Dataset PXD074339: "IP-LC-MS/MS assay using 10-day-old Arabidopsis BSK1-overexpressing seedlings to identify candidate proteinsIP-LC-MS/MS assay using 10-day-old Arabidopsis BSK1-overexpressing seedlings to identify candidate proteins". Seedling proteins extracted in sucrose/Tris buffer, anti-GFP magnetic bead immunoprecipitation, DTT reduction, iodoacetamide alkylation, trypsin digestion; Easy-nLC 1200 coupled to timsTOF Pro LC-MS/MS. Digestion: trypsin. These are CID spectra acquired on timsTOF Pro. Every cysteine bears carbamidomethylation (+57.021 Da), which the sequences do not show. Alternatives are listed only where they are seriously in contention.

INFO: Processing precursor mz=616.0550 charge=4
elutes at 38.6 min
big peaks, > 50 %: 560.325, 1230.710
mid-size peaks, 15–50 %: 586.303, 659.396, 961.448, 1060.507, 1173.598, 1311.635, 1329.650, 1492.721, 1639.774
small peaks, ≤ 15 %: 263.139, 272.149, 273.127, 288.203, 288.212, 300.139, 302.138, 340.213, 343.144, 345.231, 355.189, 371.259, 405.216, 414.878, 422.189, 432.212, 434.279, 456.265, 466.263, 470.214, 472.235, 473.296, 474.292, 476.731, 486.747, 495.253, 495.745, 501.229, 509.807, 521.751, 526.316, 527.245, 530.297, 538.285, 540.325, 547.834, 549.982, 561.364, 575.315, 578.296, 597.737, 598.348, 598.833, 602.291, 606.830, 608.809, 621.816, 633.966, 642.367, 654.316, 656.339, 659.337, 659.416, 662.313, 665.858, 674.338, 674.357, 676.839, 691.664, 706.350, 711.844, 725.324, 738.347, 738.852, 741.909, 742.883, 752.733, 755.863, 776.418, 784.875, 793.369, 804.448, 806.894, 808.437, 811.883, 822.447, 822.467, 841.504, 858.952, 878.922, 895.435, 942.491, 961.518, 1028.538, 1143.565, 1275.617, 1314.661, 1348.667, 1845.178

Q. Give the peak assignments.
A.
288.203	y2
345.231	y3
473.296	y4
560.325	y5
659.396	y6
822.447	y7
300.139	b3
961.448	b10
1060.507	b11
1173.598	b12
674.338	b14++
755.863	b15++
1639.774	b16
706.350	b20+++
725.324	b21+++
456.265	y4-NH3
272.149	y5-NH3++
642.367	y6-NH3
804.448	y7-H2O
521.751	b11-H2O++
578.296	b12-H2O++
621.816	b13-H2O++
1329.650	b14-H2O
1492.721	b15-H2O

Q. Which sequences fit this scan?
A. APMGTGTHHAVLSSYEYVSQGLR
Est. probability: 99%

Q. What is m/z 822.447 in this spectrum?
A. The peak at m/z 822.447 is y7: the last 7 residues (YVSQGLR), charge 1+.

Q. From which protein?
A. Ribulose bisphosphate carboxylase/oxygenase activase, chloroplastic (RCA, P10896), residues 98 to 120 (shared; other genes: 1).

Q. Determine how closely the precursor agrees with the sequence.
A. We calculate m/z 616.0537, so the error is +2.2 ppm.

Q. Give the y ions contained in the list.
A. y2, y3, y4, y5, y6 and y7.